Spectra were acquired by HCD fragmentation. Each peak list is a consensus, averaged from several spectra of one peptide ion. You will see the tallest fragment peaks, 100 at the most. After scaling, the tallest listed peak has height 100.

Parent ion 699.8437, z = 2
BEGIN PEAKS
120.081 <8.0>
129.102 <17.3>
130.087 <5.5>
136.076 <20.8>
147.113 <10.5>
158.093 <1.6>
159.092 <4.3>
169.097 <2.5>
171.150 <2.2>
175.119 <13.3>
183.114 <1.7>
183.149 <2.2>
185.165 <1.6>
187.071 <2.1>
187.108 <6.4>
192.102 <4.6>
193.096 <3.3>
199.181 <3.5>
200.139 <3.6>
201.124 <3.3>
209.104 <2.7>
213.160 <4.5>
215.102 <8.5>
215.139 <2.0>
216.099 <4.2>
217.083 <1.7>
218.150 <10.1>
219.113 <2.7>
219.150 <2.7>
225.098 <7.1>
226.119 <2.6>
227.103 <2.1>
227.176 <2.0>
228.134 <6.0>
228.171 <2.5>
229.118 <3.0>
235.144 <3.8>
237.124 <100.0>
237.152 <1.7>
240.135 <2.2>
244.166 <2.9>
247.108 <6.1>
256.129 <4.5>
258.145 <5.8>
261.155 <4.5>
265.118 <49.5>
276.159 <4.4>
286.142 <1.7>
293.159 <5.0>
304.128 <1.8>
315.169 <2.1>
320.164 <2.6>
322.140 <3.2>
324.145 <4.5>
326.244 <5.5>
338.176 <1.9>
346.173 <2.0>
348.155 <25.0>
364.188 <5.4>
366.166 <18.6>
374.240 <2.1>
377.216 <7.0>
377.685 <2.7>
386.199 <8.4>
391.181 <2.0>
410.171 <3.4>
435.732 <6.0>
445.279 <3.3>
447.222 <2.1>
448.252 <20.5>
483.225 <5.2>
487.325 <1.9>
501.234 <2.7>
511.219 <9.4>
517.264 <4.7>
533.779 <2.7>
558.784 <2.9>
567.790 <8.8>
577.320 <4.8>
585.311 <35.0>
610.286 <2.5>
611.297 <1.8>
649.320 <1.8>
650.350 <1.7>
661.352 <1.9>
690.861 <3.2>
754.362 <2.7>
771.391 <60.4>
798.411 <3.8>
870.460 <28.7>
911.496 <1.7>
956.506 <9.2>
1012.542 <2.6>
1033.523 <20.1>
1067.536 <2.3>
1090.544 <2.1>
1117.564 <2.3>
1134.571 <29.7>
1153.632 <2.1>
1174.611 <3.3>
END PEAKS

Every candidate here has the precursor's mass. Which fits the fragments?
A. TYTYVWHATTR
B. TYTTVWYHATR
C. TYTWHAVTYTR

Choice A, TYTYVWHATTR. Matched fragment ions of the b and y series: 16 for A, 9 for B and 9 for C.

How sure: 99%
Peaks accounted for: immonium Y = 136.08, y1-NH3 = 158.09, immonium W = 159.09, y1 = 175.12, HA internal = 209.10, a2 = 237.12, b2-H2O = 247.11, b2 = 265.12, y5²⁺ = 293.16, WH internal = 324.15, TYV-H2O internal = 346.17, b3-H2O = 348.16, TYV internal = 364.19, b3 = 366.17, y3 = 377.22, y6-NH3²⁺ = 377.69, y6²⁺ = 386.20, y7²⁺ = 435.73, y4 = 448.25, b4-H2O = 511.22, y8²⁺ = 517.26, y9-H2O²⁺ = 558.78, y9²⁺ = 567.79, y5 = 585.31, b5-H2O = 610.29, b5-H2O+i = 611.30, y10²⁺ = 649.32, y6-NH3 = 754.36, y6 = 771.39, y7 = 870.46, y8 = 1033.52, y9 = 1134.57